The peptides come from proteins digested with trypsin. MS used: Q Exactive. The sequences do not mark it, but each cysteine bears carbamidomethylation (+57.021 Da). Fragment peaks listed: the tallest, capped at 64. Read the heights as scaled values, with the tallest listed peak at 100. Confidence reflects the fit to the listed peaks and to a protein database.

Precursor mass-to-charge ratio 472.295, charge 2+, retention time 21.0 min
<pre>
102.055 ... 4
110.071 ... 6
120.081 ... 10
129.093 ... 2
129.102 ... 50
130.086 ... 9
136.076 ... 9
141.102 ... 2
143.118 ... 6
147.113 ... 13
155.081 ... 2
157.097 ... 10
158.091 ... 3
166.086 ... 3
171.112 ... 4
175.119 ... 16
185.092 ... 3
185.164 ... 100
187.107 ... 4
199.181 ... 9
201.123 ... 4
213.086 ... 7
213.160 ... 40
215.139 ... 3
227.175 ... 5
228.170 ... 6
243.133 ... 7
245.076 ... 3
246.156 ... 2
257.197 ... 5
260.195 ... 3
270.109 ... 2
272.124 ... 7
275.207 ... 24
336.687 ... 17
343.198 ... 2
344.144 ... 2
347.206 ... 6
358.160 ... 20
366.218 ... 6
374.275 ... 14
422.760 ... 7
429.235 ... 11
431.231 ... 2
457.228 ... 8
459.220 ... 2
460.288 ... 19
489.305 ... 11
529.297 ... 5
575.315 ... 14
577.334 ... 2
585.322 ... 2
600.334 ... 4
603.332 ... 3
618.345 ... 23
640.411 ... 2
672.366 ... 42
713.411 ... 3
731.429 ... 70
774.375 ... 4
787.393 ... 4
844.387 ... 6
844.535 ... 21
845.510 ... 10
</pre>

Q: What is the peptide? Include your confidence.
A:
1) VLLEDVKK, 0.99

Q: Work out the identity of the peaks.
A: 185.16 = a2, 731.43 = y6, 129.10 = y1-H2O, 213.16 = b2, 275.21 = y2, 618.35 = y5, 358.16 = LED internal, 374.28 = y3, 147.11 = y1, 489.31 = y4, 199.18 = LL-CO internal, 130.09 = y1-NH3, 457.23 = LEDV internal, 422.76 = y7^2+, 243.13 = LE internal, 366.22 = y6^2+, 228.17 = VK internal, 227.18 = LL internal, 257.20 = y2-H2O, 600.33 = y5-H2O, 102.06 = E immonium, 215.14 = LE-CO internal, 713.41 = y6-H2O, 245.08 = ED internal, 343.20 = DVK internal, 344.14 = EDV internal
Probable second peptide in the scan: VGDPDLTAR [z=2] - 157.10 = b2, 175.12 = y1, 246.16 = y2, 272.12 = b3, 347.21 = y3, 460.29 = y4, 575.32 = y5, 672.37 = y6, 787.39 = y7